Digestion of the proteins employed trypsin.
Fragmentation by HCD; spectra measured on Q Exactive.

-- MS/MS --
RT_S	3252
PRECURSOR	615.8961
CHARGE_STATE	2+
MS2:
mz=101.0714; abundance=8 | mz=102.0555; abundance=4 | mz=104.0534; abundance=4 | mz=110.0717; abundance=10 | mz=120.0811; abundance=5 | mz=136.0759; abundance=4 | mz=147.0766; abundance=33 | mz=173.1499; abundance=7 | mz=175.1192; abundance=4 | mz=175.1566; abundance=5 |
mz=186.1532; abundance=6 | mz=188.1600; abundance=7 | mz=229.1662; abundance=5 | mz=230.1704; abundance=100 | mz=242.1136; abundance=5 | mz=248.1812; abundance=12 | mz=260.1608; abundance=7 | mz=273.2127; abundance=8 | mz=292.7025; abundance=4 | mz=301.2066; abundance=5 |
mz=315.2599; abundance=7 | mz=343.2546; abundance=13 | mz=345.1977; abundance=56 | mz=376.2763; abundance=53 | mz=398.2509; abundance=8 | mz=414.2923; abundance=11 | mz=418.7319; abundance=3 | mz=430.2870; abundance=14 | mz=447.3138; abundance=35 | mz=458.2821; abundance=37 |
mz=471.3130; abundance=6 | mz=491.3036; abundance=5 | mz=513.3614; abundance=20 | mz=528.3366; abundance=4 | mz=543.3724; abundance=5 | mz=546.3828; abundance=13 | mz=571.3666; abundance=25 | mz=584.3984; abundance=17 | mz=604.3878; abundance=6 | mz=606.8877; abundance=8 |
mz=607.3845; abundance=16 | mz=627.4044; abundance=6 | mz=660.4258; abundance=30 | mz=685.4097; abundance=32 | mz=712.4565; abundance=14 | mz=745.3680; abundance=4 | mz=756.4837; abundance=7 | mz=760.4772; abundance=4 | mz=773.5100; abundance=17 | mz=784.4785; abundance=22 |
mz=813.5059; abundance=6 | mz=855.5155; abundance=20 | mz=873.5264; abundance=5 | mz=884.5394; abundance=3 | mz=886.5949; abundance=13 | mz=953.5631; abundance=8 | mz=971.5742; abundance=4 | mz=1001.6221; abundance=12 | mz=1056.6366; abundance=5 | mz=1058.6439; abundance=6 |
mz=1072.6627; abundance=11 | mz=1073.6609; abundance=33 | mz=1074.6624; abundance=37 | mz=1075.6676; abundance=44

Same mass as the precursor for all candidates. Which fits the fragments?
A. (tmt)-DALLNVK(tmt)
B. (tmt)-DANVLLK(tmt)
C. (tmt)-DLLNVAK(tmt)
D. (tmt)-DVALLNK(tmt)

Result: C, (tmt)-DLLNVAK(tmt).

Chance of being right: 0.99
Peak identities:
230.1704: intact tag
345.1977: b1
376.2763: y1
458.2821: b2
447.3138: y2
685.4097: b4
660.4258: y4
571.3666: b3
784.4785: b5
855.5155: b6
773.5100: y5
607.3845: prec-NH3^2+
430.2870: a2
546.3828: y3
886.5949: y6
606.8877: prec-H2O^2+
756.4837: y5-NH3
543.3724: a3